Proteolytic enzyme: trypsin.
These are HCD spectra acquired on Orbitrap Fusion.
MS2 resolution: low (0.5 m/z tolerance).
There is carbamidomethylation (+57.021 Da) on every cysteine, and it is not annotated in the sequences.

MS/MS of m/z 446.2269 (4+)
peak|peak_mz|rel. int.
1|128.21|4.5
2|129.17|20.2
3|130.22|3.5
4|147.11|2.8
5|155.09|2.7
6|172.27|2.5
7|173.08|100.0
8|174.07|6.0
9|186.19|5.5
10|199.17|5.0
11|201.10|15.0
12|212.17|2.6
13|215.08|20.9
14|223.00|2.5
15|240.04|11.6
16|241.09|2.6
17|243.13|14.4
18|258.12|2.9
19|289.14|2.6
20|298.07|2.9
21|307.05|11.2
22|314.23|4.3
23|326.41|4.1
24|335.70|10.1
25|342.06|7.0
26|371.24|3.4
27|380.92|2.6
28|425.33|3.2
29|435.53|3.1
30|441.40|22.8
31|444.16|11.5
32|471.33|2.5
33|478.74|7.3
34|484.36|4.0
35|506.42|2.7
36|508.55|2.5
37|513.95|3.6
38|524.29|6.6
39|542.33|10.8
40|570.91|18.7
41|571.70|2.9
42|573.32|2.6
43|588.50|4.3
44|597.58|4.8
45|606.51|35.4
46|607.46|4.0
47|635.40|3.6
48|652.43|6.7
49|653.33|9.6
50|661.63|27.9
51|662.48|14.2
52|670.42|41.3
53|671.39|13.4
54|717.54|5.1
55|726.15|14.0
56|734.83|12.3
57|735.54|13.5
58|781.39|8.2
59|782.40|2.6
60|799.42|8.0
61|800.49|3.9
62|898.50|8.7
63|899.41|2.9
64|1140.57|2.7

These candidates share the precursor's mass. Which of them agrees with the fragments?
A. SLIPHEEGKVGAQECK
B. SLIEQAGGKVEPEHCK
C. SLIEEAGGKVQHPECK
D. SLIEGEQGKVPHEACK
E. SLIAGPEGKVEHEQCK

Answer: B
b and y ions that find a matching peak: 7 for A, 19 for B, 9 for C, 11 for D and 7 for E.

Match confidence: 0.99
Matched peaks:
147.11,y1 +K
307.05,y2 +C
444.16,y3 +H
573.32,y4 +E
335.70,y5^2+ +P
799.42,y6 +E
898.50,y7 +V
513.95,y8^2+ +K
542.33,y9^2+ +G
1140.57,y10 +G
570.91,y10^2+
606.51,y11^2+ +A
734.83,y13^2+ +EQ
201.10,b2 +SL
314.23,b3 +I
129.17,y1-18
289.14,y2-18
653.33,y5-17
781.39,y6-18
173.08,a2
670.42,y5 or y12^2+
782.40,y6-18 M+1
800.49,y6 M+1
899.41,y7 M+1